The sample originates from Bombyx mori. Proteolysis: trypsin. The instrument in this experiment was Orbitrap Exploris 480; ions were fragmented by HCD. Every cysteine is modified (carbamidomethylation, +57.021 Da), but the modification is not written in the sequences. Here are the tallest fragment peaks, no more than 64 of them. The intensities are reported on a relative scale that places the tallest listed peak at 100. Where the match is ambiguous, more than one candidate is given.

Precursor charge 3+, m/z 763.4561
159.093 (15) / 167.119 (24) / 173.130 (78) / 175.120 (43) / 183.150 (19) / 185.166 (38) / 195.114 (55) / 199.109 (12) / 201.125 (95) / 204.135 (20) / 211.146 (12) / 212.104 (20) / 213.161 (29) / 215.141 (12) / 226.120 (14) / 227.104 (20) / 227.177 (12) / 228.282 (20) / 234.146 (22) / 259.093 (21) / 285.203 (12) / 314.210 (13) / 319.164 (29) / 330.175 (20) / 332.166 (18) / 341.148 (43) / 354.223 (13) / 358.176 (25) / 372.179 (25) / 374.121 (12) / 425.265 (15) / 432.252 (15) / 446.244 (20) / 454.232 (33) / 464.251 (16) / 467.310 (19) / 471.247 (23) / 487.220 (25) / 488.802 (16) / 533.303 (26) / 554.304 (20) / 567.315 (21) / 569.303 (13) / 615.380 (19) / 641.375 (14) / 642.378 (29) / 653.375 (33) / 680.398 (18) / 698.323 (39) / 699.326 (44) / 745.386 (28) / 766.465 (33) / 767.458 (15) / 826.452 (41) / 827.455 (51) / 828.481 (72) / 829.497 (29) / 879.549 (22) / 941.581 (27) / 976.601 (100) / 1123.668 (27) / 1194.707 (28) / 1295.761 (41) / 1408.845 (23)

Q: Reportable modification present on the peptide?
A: Nope.

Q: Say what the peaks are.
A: {"a(2)": 173.130, "y(1)": 175.120, "b(2)": 201.125, "b(3)": 314.210, "internal PNE": 341.148, "y(3)": 425.265, "internal LPNE": 454.232, "y(8) 2+": 488.802, "y(4)": 554.304, "internal PNELL": 567.315, "y(5)": 653.375, "internal PNELLL": 680.398, "y(6)": 766.465, "y(7)": 879.549, "y(8)": 976.601, "y(9)": 1123.668, "y(10)": 1194.707, "y(11)": 1295.761, "y(12)": 1408.845}

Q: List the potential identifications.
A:
* SLLPNELLLTAFPLLVEHIR 0.99

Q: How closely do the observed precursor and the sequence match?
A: The error is +7.0 ppm relative to the theoretical m/z of 763.4507.